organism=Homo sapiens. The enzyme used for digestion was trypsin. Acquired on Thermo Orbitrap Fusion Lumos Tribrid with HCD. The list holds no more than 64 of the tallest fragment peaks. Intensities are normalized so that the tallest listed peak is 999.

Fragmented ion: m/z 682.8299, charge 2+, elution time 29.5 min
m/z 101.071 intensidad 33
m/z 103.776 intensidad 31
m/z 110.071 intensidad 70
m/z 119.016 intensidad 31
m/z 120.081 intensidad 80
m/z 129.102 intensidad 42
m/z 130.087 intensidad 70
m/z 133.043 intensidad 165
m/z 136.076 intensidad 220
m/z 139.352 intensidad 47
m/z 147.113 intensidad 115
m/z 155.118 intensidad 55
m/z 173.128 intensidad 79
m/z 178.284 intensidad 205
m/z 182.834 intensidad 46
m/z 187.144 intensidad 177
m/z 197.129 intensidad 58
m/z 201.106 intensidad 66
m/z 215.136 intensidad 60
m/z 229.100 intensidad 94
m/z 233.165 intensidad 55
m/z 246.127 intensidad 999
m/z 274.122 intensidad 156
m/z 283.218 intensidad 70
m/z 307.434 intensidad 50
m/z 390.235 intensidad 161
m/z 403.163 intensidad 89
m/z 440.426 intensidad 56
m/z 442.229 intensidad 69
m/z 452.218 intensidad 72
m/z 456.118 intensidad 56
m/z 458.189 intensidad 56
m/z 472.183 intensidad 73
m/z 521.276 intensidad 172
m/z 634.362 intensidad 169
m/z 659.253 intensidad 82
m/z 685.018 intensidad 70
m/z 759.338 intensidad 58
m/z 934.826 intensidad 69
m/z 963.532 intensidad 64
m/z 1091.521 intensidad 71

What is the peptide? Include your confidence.
  C(+57.02)LEDNVLMSGVK (prob. 99%)

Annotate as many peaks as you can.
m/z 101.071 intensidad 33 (?)
m/z 103.776 intensidad 31 (?)
m/z 110.071 intensidad 70 (?)
m/z 119.016 intensidad 31 (?)
m/z 120.081 intensidad 80 (?)
m/z 129.102 intensidad 42 (y1-H2O)
m/z 130.087 intensidad 70 (y1-NH3)
m/z 133.043 intensidad 165 (a1)
m/z 136.076 intensidad 220 (?)
m/z 139.352 intensidad 47 (?)
m/z 147.113 intensidad 115 (y1)
m/z 155.118 intensidad 55 (?)
m/z 173.128 intensidad 79 (?)
m/z 178.284 intensidad 205 (?)
m/z 182.834 intensidad 46 (?)
m/z 187.144 intensidad 177 (?)
m/z 197.129 intensidad 58 (?)
m/z 201.106 intensidad 66 (?)
m/z 215.136 intensidad 60 (?)
m/z 229.100 intensidad 94 (?)
m/z 233.165 intensidad 55 (?)
m/z 246.127 intensidad 999 (a2)
m/z 274.122 intensidad 156 (b2)
m/z 283.218 intensidad 70 (?)
m/z 307.434 intensidad 50 (?)
m/z 390.235 intensidad 161 (y4)
m/z 403.163 intensidad 89 (b3)
m/z 440.426 intensidad 56 (?)
m/z 442.229 intensidad 69 (internal DNVL)
m/z 452.218 intensidad 72 (?)
m/z 456.118 intensidad 56 (?)
m/z 458.189 intensidad 56 (internal EDNV)
m/z 472.183 intensidad 73 (?)
m/z 521.276 intensidad 172 (y5)
m/z 634.362 intensidad 169 (y6)
m/z 659.253 intensidad 82 (?)
m/z 685.018 intensidad 70 (?)
m/z 759.338 intensidad 58 (?)
m/z 934.826 intensidad 69 (?)
m/z 963.532 intensidad 64 (?)
m/z 1091.521 intensidad 71 (?)